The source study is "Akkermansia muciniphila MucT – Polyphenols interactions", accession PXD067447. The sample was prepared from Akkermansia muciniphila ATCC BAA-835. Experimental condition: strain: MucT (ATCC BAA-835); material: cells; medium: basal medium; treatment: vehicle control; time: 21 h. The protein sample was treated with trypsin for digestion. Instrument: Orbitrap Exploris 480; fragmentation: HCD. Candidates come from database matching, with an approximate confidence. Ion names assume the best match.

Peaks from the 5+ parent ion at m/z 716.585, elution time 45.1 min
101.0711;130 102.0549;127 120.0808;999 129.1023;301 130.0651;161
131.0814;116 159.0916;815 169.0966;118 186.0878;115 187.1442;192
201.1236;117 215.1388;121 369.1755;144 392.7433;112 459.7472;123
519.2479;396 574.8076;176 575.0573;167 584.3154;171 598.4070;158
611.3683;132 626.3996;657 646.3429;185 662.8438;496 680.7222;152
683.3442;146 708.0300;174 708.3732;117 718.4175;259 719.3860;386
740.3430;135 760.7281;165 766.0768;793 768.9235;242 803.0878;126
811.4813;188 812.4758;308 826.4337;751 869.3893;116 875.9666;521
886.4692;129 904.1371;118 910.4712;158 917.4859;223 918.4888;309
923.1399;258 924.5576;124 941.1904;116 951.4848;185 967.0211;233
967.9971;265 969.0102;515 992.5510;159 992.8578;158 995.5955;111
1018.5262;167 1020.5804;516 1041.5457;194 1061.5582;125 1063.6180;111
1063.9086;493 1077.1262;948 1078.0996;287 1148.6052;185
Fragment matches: 102.0549 E immonium, 120.0808 b2-NH3++, 159.0916 W immonium, 598.4070 a6, 611.3683 y5, 626.3996 b6, 719.3860 b14++, 766.0768 y21+++, 811.4813 y7, 812.4758 b7, 904.1371 y25+++, 923.1399 y26+++, 924.5576 y8, 995.5955 y9, 1041.5457 b10, 1148.6052 y21++
Rank 1: VRIGSLWGGDLEPGGWKFLDDADVALSLKNPPR
Match probability: 90%
Modifications: none
Elemental formula: C163H252N44O47
Bonds covered: 10 of 32
Order not shown by the fragments: V1-L6, G9-D10, L11-E12, P13-G14, G15-V24, S27-L28, K29-R33